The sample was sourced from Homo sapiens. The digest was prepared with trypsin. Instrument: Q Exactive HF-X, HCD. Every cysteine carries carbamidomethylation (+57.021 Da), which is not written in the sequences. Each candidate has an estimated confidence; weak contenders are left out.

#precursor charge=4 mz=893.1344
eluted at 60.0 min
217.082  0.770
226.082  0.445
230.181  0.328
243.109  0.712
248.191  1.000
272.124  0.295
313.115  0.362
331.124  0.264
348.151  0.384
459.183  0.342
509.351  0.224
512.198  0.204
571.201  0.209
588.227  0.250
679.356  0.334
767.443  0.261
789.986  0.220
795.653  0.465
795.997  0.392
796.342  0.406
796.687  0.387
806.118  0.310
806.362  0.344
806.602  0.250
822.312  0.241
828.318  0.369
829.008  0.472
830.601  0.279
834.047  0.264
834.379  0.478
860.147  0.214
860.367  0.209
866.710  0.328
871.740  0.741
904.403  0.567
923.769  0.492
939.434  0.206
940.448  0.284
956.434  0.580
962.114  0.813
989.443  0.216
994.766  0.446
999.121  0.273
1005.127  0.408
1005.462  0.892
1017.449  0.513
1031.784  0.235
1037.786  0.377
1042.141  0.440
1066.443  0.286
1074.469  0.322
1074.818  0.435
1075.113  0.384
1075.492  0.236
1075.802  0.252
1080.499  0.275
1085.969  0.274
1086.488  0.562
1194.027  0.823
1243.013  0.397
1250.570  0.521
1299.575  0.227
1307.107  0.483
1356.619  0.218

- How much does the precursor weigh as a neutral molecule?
  A neutral mass of 3568.508 Da follows from (m/z − 1.00728) × 4.

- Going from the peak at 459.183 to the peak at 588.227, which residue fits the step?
  The residue mass of glutamate (E) is 129.043, which matches the gap of 129.044.

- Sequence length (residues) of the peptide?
  Peptide length = 30 residues.

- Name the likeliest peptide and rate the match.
  * DTNQEDGVIISEHGEDEMDMES(ph)EK(+4)EEEK(+4)PK(+4) - 99%

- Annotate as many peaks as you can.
  217.08: b2, 230.18: y2-H2O, 243.11: int NQ, 248.19: y2, 272.12: int DGV, 313.12: b3-H2O, 331.12: b3, 459.18: b4, 509.35: y4, 571.20: b5-NH3, 588.23: b5, 679.36: y11-H3PO4 2+, 767.44: y6, 829.01: y20 3+, 866.71: y21 3+, 904.40: y22 3+, 956.43: y24 3+, 994.77: y25 3+, 1017.45: y17-H3PO4 2+, 1037.79: y26 3+, 1066.44: y17 2+, 1194.03: y20-H3PO4 2+, 1243.01: y20 2+, 1250.57: y21-H3PO4 2+, 1307.11: y22-H3PO4 2+